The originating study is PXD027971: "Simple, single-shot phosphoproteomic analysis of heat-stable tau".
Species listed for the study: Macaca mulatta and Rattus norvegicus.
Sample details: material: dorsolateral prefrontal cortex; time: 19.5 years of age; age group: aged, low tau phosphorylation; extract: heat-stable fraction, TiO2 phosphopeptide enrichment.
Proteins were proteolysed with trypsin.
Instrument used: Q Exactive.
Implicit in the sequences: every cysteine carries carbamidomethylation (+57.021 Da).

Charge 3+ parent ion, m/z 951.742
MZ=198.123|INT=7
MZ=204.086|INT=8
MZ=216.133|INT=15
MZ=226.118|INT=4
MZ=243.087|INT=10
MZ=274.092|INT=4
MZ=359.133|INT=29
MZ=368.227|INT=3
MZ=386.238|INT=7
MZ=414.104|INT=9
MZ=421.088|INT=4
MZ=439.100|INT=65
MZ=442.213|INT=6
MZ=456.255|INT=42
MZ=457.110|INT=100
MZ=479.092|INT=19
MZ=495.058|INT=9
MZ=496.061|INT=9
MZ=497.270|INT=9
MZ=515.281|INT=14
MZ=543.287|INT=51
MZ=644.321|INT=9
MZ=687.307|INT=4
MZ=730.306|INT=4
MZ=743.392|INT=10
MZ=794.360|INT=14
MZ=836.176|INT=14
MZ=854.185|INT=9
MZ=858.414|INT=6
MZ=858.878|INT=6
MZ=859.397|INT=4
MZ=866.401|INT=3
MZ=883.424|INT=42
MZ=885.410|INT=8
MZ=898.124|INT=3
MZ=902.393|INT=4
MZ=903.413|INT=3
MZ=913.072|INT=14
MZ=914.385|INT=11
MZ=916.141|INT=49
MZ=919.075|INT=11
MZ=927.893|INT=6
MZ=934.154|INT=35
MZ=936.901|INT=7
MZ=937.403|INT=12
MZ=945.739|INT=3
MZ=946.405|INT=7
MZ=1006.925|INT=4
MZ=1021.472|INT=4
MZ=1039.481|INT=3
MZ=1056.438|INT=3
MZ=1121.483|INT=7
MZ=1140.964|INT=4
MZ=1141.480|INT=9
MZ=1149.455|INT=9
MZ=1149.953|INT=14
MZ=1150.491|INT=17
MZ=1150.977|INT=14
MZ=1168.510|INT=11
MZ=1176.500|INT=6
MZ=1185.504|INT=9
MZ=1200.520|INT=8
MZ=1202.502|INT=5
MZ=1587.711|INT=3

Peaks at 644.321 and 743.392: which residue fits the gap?
Subtraction gives 99.071, which matches the residue mass of valine (V) (99.068).

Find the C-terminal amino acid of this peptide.
It is arginine (R).

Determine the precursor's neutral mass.
2852.204 Da. Working: subtract the proton mass 1.00728 from the m/z, then multiply by 3.

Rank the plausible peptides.
1) LGSKEEVDEDRDVDESS[+79.9663]PQDSPPSR, 98%

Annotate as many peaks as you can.
b4-18 368.227
b4 386.238
y8(2+) 442.213
y4 456.255
b5-18 497.270
b5 515.281
y5 543.287
b6 644.321
b12(2+) 687.307
b7 743.392
b14(2+) 794.360
b8 858.414
b15(2+) 858.878
y8-17 866.401
y8 883.424
b16(2+) 902.393
parent-98(3+) 919.075
b17-98(2+) 936.901
b17-98(2+)+i 937.403
parent-18(3+) 945.739
y18-98(2+) 1006.925
y10-98 1039.481
b21-98(2+) 1150.491
y11-98 1168.510
y21-98(2+) 1185.504
b14 1587.711

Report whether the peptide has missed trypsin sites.
2, after K4 and R11.

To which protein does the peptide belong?
Microtubule-associated protein (EGK_08845, G7NJ62, Macaca mulatta), residues 212 to 236; it is shared, with other genes numbering 1.

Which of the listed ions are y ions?
y4, y5 and y8.

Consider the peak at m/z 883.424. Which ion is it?
What appears at m/z 883.424 is y8, namely the last 8 residues (PQDSPPSR), charge 1+.